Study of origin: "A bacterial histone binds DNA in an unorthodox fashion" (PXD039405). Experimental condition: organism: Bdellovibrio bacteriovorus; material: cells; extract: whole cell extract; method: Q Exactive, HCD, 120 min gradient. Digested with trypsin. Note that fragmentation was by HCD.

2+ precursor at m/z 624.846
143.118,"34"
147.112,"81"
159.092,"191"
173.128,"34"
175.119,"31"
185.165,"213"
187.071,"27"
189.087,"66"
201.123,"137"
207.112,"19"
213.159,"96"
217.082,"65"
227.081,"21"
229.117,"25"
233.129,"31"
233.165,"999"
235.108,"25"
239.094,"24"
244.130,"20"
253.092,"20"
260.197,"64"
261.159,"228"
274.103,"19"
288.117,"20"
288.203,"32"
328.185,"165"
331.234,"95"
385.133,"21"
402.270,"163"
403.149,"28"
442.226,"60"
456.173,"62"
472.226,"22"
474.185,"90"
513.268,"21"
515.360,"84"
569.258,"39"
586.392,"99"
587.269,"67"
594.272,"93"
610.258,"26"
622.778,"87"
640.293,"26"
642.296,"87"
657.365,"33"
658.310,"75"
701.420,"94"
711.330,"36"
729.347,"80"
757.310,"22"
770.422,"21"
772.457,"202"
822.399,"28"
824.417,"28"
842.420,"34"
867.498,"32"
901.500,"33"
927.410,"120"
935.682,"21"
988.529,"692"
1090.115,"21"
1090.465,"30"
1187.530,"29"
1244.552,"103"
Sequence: FISEADALAALK
Certainty: very high
Elemental formula: C57H93N13O18 | Calculated monoisotopic mass: 1247.6762 Da | Protein match: Polyribonucleotide nucleotidyltransferase (pnp, Q6MMS2) | Precursor neutral mass: 1247.677 Da
Labelled peaks:
233.165: a2+
988.529: y10+
261.159: b2+
772.457: y8+
402.270: y4+
201.123: internal-IS
586.392: y6+
331.234: y3+
701.420: y7+
515.360: y5+
147.112: y1+
189.087: internal-SE-CO
217.082: internal-SE
260.197: y2+
173.128: internal-IS-CO
901.500: y9+
403.149: internal-SEAD
187.071: internal-AD
288.117: internal-SEA
Probable second peptide in the scan: VLDIWGPYGLDHEDNK (3+), giving b2+ 213.159, b3+ 328.185, y6+ 757.310, y10+ 1187.530, y11+ 1244.552